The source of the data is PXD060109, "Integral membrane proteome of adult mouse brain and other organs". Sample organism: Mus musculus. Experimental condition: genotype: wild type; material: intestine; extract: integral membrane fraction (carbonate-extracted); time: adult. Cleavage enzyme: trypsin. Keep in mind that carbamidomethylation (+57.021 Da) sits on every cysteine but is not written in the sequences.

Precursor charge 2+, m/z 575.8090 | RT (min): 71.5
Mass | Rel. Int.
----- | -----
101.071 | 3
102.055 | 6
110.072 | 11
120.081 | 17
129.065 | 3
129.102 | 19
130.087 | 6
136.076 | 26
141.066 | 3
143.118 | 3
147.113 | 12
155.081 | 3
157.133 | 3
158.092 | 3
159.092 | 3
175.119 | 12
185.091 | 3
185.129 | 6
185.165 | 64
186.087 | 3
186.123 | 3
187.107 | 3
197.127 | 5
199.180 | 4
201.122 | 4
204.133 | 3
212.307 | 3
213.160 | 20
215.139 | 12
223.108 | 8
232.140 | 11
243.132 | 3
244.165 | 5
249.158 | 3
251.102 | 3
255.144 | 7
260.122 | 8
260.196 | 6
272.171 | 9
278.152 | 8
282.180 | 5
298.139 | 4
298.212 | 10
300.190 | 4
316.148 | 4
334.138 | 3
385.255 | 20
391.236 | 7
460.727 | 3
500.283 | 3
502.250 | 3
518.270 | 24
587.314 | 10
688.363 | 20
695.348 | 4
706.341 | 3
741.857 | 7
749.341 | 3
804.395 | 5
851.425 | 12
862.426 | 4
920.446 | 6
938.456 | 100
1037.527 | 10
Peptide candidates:
  IVSYTSDLPR	high
Modified residues: none; Chemical formula: C51H83N13O17; Precursor error: +0.4 ppm; Explained intensity: 58%; Bond coverage: 9 of 9; Residues whose order the peaks leave open: none
Fragment assignments: 938.456: y8, 185.165: a2, 136.076: immonium Y, 213.160: b2, 688.363: y6, 385.255: y3, 175.119: y1, 851.425: y7, 1037.527: y9, 587.314: y5, 272.171: y2, 223.108: int SY-CO, 255.144: y2-NH3, 920.446: y8-H2O, 282.180: b3-H2O, 316.148: int SDL, 298.139: int SDL-H2O, 300.190: b3, 158.092: y1-NH3, 251.102: int SY, 187.107: int VS, 500.283: y4, 460.727: y8-H2O²⁺